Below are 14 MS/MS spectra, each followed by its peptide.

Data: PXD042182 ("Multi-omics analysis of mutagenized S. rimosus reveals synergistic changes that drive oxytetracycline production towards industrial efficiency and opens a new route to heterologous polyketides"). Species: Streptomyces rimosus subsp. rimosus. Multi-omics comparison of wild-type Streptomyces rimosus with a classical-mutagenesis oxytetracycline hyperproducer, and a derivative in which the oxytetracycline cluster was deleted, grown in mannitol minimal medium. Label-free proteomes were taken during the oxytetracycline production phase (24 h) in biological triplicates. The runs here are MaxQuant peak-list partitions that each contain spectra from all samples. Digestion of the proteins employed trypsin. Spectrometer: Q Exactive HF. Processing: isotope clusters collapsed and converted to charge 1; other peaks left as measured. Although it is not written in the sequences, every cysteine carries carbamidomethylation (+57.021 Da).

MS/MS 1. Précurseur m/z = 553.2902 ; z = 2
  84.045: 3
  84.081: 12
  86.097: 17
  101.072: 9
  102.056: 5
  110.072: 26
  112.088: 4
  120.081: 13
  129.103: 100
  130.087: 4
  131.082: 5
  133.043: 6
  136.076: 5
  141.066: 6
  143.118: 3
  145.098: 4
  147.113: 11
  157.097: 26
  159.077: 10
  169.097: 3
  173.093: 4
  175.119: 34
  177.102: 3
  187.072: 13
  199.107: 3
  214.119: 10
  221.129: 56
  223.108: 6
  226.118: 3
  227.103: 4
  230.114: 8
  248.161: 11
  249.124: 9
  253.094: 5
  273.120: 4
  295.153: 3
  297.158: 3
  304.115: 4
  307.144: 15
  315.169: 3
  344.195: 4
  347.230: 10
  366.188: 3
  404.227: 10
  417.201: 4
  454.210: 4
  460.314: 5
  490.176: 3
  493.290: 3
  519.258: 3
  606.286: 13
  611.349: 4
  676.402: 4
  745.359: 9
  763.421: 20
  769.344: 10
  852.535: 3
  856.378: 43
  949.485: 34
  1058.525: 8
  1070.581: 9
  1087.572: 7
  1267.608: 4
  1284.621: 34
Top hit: GVGESTDIVTK
Confidence in the match: 0.99
Mass error: -0.4 ppm | Bond coverage: 7 of 10 | Protein's organism: Streptomyces rimosus | Observed mass: 1104.566 Da
Fragment annotation: 147.113 -> y1+, 248.161 -> y2+, 347.230 -> y3+, 460.314 -> y4+, 763.421 -> y7+, 949.485 -> y9+, 157.097 -> b2+, 214.119 -> b3+, 130.087 -> y1-NH3+, 129.103 -> a2+, 304.115 -> int. STD, 417.201 -> int. STDI, 84.045 -> immonium E-H2O, 84.081 -> immonium K-NH3, 86.097 -> immonium L/I, 102.056 -> immonium E

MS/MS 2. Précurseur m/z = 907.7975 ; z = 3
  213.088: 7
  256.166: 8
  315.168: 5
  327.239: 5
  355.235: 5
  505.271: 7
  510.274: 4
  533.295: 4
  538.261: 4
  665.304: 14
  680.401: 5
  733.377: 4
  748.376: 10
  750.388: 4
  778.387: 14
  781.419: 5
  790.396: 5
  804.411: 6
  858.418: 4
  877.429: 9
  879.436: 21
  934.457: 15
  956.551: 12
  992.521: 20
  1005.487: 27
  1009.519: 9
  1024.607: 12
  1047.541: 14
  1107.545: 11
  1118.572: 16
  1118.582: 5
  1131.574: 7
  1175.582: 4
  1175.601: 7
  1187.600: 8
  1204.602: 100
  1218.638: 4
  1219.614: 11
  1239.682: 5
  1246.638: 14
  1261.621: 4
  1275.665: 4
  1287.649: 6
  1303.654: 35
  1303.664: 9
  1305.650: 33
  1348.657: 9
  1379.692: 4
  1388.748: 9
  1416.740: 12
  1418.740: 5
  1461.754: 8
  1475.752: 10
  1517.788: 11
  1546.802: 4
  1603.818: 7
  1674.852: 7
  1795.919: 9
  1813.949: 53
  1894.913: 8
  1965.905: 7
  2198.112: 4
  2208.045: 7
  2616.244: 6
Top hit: KDAPAAGHWLAGAGITPDLTLCSTAAR
Confidence in the match: 0.99
Mass error: +0.1 ppm | Bond coverage: 16 of 26 | Protein's organism: Streptomyces rimosus | Observed mass: 2720.371 Da
Fragment annotation: 505.271 -> y5+, 665.304 -> y6+, 778.387 -> y7+, 879.436 -> y8+, 992.521 -> y9+, 1107.545 -> y10+, 1204.602 -> y11+, 1305.650 -> y12+, 1418.740 -> y13+, 1475.752 -> y14+, 1546.802 -> y15+, 1603.818 -> y16+, 1674.852 -> y17+, 315.168 -> b3+, 748.376 -> b8+, 934.457 -> b9+, 1047.541 -> b10+, 1118.572 -> b11+, 1175.601 -> b12+, 1246.638 -> b13+, 1303.654 -> b14+, 1416.740 -> b15+, 1517.788 -> b16+, 1287.649 -> y12-H2O+, 750.388 -> b16-H2O++, 1218.638 -> a13+, 1275.665 -> a14+, 1388.748 -> a15+, 213.088 -> int. PD

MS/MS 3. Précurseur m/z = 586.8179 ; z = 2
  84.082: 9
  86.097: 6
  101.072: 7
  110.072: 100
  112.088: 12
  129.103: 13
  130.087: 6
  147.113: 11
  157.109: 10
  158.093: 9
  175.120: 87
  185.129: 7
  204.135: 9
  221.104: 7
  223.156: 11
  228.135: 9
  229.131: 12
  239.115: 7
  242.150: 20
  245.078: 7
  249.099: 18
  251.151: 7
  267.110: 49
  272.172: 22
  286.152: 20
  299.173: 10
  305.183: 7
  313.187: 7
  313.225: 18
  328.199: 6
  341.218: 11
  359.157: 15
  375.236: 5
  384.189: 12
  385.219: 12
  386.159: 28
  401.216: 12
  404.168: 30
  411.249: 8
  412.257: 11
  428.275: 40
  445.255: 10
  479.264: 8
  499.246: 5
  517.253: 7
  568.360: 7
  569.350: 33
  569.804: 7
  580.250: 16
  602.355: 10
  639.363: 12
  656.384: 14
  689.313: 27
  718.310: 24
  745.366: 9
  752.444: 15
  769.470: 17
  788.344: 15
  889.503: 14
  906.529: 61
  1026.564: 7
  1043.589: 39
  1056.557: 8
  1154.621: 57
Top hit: EHHILDRPR
Confidence in the match: 0.99
Mass error: +0.2 ppm | Bond coverage: 7 of 8 | Protein's organism: Streptomyces rimosus | Observed mass: 1171.621 Da
Fragment annotation: 175.120 -> y1+, 272.172 -> y2+, 428.275 -> y3+, 656.384 -> y5+, 769.470 -> y6+, 906.529 -> y7+, 1043.589 -> y8+, 267.110 -> b2+, 404.168 -> b3+, 517.253 -> b4+, 745.366 -> b6+, 157.109 -> y1-H2O+, 158.093 -> y1-NH3+, 411.249 -> y3-NH3+, 639.363 -> y5-NH3+, 752.444 -> y6-NH3+, 889.503 -> y7-NH3+, 445.255 -> y7-NH3++, 1026.564 -> y8-NH3+, 249.099 -> b2-H2O+, 386.159 -> b3-H2O+, 499.246 -> b4-H2O+, 239.115 -> a2+, 223.156 -> int. HI-CO, 251.151 -> int. HI, 385.219 -> int. LDR, 479.264 -> int. HILD, 86.097 -> immonium L/I, 110.072 -> immonium H, 112.088 -> immonium R-NH3

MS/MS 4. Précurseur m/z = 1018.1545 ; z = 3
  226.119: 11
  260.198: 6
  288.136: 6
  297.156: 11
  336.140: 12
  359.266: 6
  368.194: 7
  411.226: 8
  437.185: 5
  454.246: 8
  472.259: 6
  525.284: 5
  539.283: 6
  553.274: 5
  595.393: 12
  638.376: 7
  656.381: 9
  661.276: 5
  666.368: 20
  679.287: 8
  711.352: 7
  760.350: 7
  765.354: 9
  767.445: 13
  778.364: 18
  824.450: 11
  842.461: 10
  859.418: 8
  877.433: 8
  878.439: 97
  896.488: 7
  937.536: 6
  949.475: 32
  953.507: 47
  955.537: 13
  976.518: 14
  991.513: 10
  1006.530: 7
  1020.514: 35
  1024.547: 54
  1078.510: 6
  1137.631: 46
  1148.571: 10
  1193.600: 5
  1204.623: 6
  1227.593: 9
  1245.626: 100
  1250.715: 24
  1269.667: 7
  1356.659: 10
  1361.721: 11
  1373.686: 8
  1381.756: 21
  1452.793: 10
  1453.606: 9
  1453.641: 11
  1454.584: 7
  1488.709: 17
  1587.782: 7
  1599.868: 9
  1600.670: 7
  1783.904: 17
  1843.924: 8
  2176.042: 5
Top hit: MGFTGGGAVVNSMDEFAMLLAGEGDHVVLK
Confidence in the match: 0.99
Mass error: -2.9 ppm | Bond coverage: 19 of 29 | Protein's organism: Streptomyces rimosus | Observed mass: 3051.442 Da
Fragment annotation: 260.198 -> y2+, 359.266 -> y3+, 595.393 -> y5+, 767.445 -> y7+, 896.488 -> y8+, 953.507 -> y9+, 1024.547 -> y10+, 1137.631 -> y11+, 1250.715 -> y12+, 1381.756 -> y13+, 1452.793 -> y14+, 1599.868 -> y15+, 1843.924 -> y17+, 2176.042 -> y20+, 336.140 -> b3+, 437.185 -> b4+, 679.287 -> b8+, 778.364 -> b9+, 877.433 -> b10+, 1078.510 -> b12+, 1453.606 -> b15+, 1600.670 -> b16+, 1006.530 -> y10-H2O+, 661.276 -> b8-H2O+, 760.350 -> b9-H2O+, 859.418 -> b10-H2O+

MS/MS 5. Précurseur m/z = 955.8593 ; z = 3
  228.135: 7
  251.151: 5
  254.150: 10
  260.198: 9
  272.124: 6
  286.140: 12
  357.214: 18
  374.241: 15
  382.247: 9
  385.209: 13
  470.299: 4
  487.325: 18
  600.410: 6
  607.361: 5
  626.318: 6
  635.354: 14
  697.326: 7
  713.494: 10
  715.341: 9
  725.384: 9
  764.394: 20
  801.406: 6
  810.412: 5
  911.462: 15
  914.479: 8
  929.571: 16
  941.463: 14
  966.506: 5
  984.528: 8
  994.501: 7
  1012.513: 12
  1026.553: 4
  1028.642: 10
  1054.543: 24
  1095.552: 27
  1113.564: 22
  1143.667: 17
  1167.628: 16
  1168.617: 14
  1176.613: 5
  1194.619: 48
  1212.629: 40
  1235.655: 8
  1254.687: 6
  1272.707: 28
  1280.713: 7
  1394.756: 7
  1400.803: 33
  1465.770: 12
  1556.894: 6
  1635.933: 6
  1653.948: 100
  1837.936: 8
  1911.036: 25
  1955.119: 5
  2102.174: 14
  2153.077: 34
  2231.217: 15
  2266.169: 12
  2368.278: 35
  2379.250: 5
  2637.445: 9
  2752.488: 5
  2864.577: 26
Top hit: IDGVLHEFTTVPGVKEDVTDLILNIK
Confidence in the match: 0.99
Mass error: +0.9 ppm | Bond coverage: 22 of 25 | Protein's organism: Streptomyces rimosus | Observed mass: 2864.556 Da
Fragment annotation: 260.198 -> y2+, 374.241 -> y3+, 487.325 -> y4+, 600.410 -> y5+, 713.494 -> y6+, 929.571 -> y8+, 1028.642 -> y9+, 1143.667 -> y10+, 1272.707 -> y11+, 1400.803 -> y12+, 1556.894 -> y14+, 1653.948 -> y15+, 1955.119 -> y18+, 2102.174 -> y19+, 2231.217 -> y20+, 2368.278 -> y21+, 2637.445 -> y24+, 2752.488 -> y25+, 286.140 -> b3+, 385.209 -> b4+, 635.354 -> b6+, 764.394 -> b7+, 911.462 -> b8+, 1012.513 -> b9+, 1113.564 -> b10+, 1212.629 -> b11+, 1465.770 -> b14+, 1837.936 -> b17+, 2153.077 -> b20+, 2266.169 -> b21+, 2379.250 -> b22+, 357.214 -> y3-NH3+, 470.299 -> y4-NH3+, 1254.687 -> y11-H2O+, 1635.933 -> y15-H2O+, 994.501 -> b9-H2O+, 1095.552 -> b10-H2O+, 1194.619 -> b11-H2O+, 607.361 -> a6+, 228.135 -> int. LN, 251.151 -> int. LH, 254.150 -> int. VPG, 272.124 -> int. DGV, 382.247 -> int. PGVK, 626.318 -> int. PGVKED

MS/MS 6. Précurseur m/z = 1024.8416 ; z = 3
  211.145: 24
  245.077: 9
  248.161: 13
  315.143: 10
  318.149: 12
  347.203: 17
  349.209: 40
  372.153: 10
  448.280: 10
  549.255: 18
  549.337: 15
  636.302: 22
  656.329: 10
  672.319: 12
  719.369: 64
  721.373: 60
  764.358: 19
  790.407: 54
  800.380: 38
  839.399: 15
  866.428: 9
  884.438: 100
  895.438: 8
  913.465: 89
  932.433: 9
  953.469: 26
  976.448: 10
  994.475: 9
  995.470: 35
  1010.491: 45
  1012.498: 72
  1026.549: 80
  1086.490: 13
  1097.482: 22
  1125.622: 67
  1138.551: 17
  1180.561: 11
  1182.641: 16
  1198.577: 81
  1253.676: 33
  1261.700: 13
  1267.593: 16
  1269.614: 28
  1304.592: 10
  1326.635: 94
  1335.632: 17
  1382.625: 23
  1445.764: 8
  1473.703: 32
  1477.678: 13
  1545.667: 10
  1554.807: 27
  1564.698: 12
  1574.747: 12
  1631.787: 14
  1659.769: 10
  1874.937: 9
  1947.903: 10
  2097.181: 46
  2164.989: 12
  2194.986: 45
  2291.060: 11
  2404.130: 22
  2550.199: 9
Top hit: KEGEDLQIIVGASTGTFGAWQYGDTVTTK
Confidence in the match: 0.99
Mass error: -1.9 ppm | Bond coverage: 19 of 28 | Protein's organism: Streptomyces rimosus | Observed mass: 3071.503 Da
Fragment annotation: 248.161 -> y2+, 349.209 -> y3+, 448.280 -> y4+, 721.373 -> y7+, 884.438 -> y8+, 1012.498 -> y9+, 1198.577 -> y10+, 1269.614 -> y11+, 1326.635 -> y12+, 1473.703 -> y13+, 1574.747 -> y14+, 1631.787 -> y15+, 1947.903 -> y19+, 672.319 -> b6+, 800.380 -> b7+, 913.465 -> b8+, 1026.549 -> b9+, 1125.622 -> b10+, 1182.641 -> b11+, 1253.676 -> b12+, 1874.937 -> b19+, 866.428 -> y8-H2O+, 995.470 -> y9-NH3+, 1180.561 -> y10-H2O+, 245.077 -> int. ED, 315.143 -> int. WQ

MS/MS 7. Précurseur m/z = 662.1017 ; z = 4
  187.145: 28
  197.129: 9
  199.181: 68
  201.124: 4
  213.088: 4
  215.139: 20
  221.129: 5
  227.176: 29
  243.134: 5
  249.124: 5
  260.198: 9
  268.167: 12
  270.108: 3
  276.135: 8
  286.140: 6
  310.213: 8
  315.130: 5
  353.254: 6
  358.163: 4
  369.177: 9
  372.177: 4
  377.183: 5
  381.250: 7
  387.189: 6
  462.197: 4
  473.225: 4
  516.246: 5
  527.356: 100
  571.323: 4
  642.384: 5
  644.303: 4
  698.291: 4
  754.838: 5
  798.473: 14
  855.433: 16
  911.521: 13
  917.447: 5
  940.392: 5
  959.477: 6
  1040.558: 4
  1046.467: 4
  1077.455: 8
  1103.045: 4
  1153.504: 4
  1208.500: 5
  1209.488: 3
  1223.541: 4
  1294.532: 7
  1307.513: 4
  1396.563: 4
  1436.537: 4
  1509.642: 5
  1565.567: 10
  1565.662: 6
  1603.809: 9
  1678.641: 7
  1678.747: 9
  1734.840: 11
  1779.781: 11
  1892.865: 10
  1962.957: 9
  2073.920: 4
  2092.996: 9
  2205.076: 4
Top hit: LIITLEEVMHDSSHELGVDPGLIK
Confidence in the match: 0.90
Mass error: -0.2 ppm | Bond coverage: 10 of 23 | Protein's organism: Streptomyces rimosus | Observed mass: 2644.378 Da
Fragment annotation: 260.198 -> y2+, 187.145 -> y3++, 527.356 -> y5+, 642.384 -> y6+, 798.473 -> y8+, 1603.809 -> y15+, 1962.957 -> y18+, 2205.076 -> y20+, 1103.045 -> y20++, 227.176 -> b2+, 1734.840 -> b15+, 199.181 -> a2+, 197.129 -> int. IT-H2O, 213.088 -> int. DP, 215.139 -> int. IT, 243.134 -> int. LE, 268.167 -> int. PGL, 270.108 -> int. DPG, 358.163 -> int. EEV, 369.177 -> int. GVDP, 372.177 -> int. LEE, 381.250 -> int. PGLI, 473.225 -> int. TLEE

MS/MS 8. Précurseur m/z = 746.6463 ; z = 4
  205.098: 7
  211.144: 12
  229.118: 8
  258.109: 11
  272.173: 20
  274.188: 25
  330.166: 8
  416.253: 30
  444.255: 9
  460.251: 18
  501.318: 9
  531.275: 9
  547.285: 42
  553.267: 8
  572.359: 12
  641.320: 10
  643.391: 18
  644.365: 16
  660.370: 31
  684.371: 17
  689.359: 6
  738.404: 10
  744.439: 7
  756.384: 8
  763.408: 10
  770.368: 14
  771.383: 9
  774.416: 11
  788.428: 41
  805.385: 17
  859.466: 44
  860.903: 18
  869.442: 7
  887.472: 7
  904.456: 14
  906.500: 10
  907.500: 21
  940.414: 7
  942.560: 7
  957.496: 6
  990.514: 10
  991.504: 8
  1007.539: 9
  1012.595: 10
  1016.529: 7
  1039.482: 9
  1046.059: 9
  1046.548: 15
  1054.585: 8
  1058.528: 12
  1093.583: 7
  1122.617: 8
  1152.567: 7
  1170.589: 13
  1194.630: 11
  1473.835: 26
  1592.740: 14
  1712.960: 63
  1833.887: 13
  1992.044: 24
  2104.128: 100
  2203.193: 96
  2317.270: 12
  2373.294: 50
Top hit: QAQELAEVSDVTPAAPHNIANALAAAALAR
Confidence in the match: 0.90
Mass error: +1.3 ppm | Bond coverage: 10 of 29 | Protein's organism: Streptomyces rimosus | Observed mass: 2982.556 Da
Fragment annotation: 501.318 -> y5+, 572.359 -> y6+, 643.391 -> y7+, 1012.595 -> y11+, 1473.835 -> y15+, 1712.960 -> y18+, 907.500 -> y19++, 641.320 -> b6+, 770.368 -> b7+, 869.442 -> b8+, 553.267 -> b5-NH3+, 1152.567 -> b11-H2O+

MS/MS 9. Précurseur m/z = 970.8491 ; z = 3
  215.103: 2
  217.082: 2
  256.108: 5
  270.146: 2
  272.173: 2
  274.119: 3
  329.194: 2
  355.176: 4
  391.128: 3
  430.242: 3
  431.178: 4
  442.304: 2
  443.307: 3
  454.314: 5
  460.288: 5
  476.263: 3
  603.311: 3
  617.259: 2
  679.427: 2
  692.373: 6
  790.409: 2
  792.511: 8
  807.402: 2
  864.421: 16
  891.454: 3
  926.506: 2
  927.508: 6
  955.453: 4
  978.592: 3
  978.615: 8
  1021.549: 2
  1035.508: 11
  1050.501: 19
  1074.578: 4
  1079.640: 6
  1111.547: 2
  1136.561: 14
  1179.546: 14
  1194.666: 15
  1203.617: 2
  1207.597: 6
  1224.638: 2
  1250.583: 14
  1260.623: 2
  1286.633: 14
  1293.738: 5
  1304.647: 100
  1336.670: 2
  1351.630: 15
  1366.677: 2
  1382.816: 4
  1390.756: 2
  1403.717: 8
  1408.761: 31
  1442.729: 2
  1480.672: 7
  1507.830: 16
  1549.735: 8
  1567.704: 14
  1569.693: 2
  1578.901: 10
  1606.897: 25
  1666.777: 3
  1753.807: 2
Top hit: ALLRPGALWTDVDVVPATGSTNTDLTAR
Confidence in the match: 0.99
Mass error: +0.3 ppm | Bond coverage: 16 of 27 | Protein's organism: Streptomyces rimosus | Observed mass: 2909.525 Da
Fragment annotation: 460.288 -> y4+, 790.409 -> y7+, 891.454 -> y8+, 1035.508 -> y10+, 1136.561 -> y11+, 1207.597 -> y12+, 1304.647 -> y13+, 1403.717 -> y14+, 454.314 -> b4+, 679.427 -> b7+, 792.511 -> b8+, 978.592 -> b9+, 1079.640 -> b10+, 1194.666 -> b11+, 1293.738 -> b12+, 1408.761 -> b13+, 1507.830 -> b14+, 1606.897 -> b15+, 329.194 -> y3-H2O+, 1286.633 -> y13-H2O+, 1390.756 -> b13-H2O+, 1578.901 -> a15+, 215.103 -> int. DV, 217.082 -> int. TD, 270.146 -> int. PAT, 431.178 -> int. TDVD

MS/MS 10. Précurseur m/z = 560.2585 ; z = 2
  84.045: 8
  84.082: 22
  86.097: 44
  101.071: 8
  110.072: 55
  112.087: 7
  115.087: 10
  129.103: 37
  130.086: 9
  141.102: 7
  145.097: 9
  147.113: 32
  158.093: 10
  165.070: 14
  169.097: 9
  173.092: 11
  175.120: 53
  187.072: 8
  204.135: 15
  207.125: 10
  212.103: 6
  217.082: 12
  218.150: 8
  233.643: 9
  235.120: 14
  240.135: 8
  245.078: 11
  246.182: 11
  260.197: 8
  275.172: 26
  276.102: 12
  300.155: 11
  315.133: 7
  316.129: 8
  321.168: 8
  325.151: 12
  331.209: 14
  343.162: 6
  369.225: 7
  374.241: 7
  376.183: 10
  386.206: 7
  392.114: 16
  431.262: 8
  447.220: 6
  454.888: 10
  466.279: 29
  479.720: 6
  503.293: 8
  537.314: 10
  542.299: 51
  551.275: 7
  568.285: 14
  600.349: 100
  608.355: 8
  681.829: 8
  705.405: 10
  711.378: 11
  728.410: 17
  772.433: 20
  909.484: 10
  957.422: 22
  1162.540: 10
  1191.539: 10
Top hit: DEM[Oxidation]QPGTGIR
Confidence in the match: 0.99
Mass error: -0.2 ppm | Bond coverage: 5 of 9 | Protein's organism: Streptomyces rimosus | Observed mass: 1118.502 Da
Fragment annotation: 175.120 -> y1+, 503.293 -> y5+, 600.349 -> y6+, 728.410 -> y7+, 245.078 -> b2+, 392.114 -> b3+, 158.093 -> y1-NH3+, 711.378 -> y7-NH3+, 217.082 -> a2+, 84.045 -> immonium E-H2O, 86.097 -> immonium L/I, 101.071 -> immonium Q, 112.087 -> immonium R-NH3

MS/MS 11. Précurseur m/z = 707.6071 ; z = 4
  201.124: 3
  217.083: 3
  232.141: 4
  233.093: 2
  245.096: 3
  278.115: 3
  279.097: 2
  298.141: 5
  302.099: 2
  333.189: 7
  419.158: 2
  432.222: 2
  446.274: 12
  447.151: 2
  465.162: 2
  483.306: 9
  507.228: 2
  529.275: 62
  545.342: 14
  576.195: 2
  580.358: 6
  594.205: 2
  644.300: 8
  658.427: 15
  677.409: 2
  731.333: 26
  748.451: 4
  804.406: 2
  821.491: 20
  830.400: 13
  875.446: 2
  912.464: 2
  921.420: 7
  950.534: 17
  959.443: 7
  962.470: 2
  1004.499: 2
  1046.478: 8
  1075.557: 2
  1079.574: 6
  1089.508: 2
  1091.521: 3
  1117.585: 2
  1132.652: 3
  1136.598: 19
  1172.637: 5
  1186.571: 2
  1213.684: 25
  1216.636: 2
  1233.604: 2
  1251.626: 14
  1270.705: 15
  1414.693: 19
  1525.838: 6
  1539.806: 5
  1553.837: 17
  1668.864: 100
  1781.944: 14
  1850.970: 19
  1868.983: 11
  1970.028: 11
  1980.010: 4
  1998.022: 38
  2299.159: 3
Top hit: RVNLPPAPRPDGPWDLSEVSDPAEGR
Confidence in the match: 0.99
Mass error: -2.0 ppm | Bond coverage: 16 of 25 | Protein's organism: Streptomyces rimosus | Observed mass: 2826.399 Da
Fragment annotation: 232.141 -> y2+, 432.222 -> y4+, 529.275 -> y5+, 644.300 -> y6+, 731.333 -> y7+, 830.400 -> y8+, 959.443 -> y9+, 1046.478 -> y10+, 483.306 -> b4+, 580.358 -> b5+, 677.409 -> b6+, 748.451 -> b7+, 1213.684 -> b11+, 1270.705 -> b12+, 1553.837 -> b14+, 1668.864 -> b15+, 1781.944 -> b16+, 1868.983 -> b17+, 1998.022 -> b18+, 2299.159 -> b21+, 1850.970 -> b17-H2O+, 1980.010 -> b18-H2O+, 1525.838 -> a14+, 1970.028 -> a18+, 201.124 -> int. LS, 217.083 -> int. SE, 298.141 -> int. PAE

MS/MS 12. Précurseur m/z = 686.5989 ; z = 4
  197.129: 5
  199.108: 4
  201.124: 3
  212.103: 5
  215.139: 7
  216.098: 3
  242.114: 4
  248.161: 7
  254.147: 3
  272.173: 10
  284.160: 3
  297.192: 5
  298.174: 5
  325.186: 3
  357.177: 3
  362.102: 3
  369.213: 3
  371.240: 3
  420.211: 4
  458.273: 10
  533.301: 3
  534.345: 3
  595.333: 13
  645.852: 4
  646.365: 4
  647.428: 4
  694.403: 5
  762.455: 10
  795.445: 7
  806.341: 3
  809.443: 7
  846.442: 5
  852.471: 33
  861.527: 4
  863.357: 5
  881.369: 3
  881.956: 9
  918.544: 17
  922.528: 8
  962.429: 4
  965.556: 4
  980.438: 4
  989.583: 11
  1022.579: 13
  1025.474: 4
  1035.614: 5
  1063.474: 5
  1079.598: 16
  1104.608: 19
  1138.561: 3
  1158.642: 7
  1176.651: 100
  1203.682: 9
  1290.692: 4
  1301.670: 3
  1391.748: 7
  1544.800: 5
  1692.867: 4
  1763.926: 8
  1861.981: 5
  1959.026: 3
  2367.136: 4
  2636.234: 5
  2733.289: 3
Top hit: LTMDDFTGVTASLTNPGGIGTVHSVPR
Confidence in the match: 0.99
Mass error: +0.7 ppm | Bond coverage: 16 of 26 | Protein's organism: Streptomyces rimosus | Observed mass: 2742.366 Da
Fragment annotation: 272.173 -> y2+, 371.240 -> y3+, 458.273 -> y4+, 595.333 -> y5+, 298.174 -> y5++, 694.403 -> y6+, 795.445 -> y7+, 852.471 -> y8+, 965.556 -> y9+, 1022.579 -> y10+, 1079.598 -> y11+, 1176.651 -> y12+, 1290.692 -> y13+, 645.852 -> y13++, 1391.748 -> y14+, 1763.926 -> y18+, 215.139 -> b2+, 881.369 -> b8+, 980.438 -> b9+, 1158.642 -> y12-H2O+, 197.129 -> b2-H2O+, 806.341 -> b7-H2O+, 863.357 -> b8-H2O+, 962.429 -> b9-H2O+, 1063.474 -> b10-H2O+, 201.124 -> int. VT, 212.103 -> int. NP, 216.098 -> int. TN, 284.160 -> int. SVP, 325.186 -> int. PGGI, 362.102 -> int. MDD

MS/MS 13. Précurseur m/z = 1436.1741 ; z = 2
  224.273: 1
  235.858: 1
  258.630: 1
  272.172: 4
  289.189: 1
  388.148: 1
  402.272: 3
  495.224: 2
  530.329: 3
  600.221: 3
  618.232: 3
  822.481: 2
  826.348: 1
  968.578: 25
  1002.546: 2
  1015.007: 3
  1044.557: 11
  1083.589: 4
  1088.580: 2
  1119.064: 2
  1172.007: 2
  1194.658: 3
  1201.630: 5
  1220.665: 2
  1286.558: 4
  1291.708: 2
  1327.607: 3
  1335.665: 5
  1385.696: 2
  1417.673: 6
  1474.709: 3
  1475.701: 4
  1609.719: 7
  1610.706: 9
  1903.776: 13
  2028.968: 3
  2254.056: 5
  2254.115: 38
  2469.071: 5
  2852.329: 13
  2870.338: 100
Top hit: SDANTEPQGPDTTEHAHDPEVLQLAAK
Confidence in the match: 0.90
Mass error: +0.6 ppm | Bond coverage: 10 of 26 | Protein's organism: Streptomyces rimosus | Observed mass: 2870.334 Da
Fragment annotation: 289.189 -> y3+, 402.272 -> y4+, 530.329 -> y5+, 968.578 -> y9+, 1220.665 -> y11+, 1291.708 -> y12+, 1015.007 -> y19++, 2254.115 -> y21+, 388.148 -> b4+, 618.232 -> b6+, 826.348 -> b16++, 1903.776 -> b18+, 1327.607 -> b25++, 1119.064 -> y21-NH3++, 600.221 -> b6-H2O+, 495.224 -> int. PQGPD

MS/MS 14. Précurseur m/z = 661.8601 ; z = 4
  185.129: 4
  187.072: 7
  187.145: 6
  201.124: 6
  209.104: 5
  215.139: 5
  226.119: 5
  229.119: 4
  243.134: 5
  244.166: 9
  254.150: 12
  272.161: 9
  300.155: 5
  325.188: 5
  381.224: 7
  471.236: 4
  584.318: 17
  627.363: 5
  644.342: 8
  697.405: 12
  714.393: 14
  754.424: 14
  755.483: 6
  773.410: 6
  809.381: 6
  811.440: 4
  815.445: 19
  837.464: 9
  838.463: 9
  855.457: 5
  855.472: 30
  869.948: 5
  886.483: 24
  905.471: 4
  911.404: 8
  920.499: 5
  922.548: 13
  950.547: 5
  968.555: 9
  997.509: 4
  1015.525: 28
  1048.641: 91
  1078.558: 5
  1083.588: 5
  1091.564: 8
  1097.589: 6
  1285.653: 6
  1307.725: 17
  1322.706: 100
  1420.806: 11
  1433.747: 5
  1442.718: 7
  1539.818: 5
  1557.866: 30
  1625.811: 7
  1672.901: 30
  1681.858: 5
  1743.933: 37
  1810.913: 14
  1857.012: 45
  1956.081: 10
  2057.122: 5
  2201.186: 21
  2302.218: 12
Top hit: GLTATGSTVLADHLGSDHRPVLTGLR
Confidence in the match: 0.99
Mass error: +0.8 ppm | Bond coverage: 13 of 25 | Protein's organism: Streptomyces rimosus | Observed mass: 2643.411 Da
Fragment annotation: 755.483 -> y7+, 1048.641 -> y9+, 1307.725 -> y12+, 1420.806 -> y13+, 1557.866 -> y14+, 1672.901 -> y15+, 1743.933 -> y16+, 1857.012 -> y17+, 1956.081 -> y18+, 2057.122 -> y19+, 2201.186 -> y21+, 2302.218 -> y22+, 272.161 -> b3+, 920.499 -> y17-NH3++, 254.150 -> b3-H2O+, 325.188 -> b4-H2O+, 1091.564 -> b22-NH3++, 244.166 -> a3+, 185.129 -> int. LA, 187.072 -> int. AD, 187.145 -> int. LT-CO, 201.124 -> int. TV, 215.139 -> int. LT, 300.155 -> int. LAD